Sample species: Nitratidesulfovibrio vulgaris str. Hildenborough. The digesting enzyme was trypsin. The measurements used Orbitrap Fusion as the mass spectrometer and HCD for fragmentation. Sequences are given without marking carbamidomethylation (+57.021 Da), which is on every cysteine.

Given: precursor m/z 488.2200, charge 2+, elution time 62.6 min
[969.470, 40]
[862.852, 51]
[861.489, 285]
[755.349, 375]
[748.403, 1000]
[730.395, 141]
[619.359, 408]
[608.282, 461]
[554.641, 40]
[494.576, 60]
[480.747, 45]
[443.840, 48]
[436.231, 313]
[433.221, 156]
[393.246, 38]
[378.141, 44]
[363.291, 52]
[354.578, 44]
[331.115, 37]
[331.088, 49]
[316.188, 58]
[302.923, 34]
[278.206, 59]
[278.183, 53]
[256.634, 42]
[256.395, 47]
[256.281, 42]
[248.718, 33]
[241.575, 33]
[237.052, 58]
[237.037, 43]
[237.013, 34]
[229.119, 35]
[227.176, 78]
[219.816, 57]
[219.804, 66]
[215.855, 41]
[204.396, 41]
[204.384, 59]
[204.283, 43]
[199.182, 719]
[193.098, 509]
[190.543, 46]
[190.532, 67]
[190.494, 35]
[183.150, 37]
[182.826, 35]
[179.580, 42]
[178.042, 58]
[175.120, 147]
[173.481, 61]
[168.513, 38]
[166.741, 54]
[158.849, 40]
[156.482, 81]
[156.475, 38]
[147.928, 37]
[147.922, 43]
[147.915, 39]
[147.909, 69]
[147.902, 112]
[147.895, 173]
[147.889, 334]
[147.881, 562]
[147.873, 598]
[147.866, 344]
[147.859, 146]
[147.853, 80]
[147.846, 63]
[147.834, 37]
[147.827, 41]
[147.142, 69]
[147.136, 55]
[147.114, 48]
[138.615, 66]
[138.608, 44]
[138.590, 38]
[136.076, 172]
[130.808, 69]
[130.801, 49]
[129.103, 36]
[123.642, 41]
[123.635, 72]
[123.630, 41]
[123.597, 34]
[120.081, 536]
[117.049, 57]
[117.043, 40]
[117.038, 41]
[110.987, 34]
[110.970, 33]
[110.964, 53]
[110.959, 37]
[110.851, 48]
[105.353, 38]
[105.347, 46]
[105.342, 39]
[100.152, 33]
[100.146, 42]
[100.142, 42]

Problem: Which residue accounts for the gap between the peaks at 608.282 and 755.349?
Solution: A gap of 147.067 fits phenylalanine (F), residue mass 147.068.

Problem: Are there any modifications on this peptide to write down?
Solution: Modifications to report: none.

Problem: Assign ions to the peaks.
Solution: 120.081 = Imm-F, 136.076 = Imm-Y, 175.120 = y1, 193.098 = a2, 436.231 = y4, 608.282 = y6, 755.349 = y7

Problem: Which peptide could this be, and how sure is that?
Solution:
1) GYFGDFGGR (prob. 95%)

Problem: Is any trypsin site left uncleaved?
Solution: Missed sites: 0.

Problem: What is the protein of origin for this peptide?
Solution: Tryptophan synthase beta chain (trpB-2, Q72EU8), residues 4 to 12.

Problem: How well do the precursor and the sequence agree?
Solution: Expected m/z 488.2196; deviation +0.8 ppm.

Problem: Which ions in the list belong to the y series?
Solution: y1, y4, y6 and y7.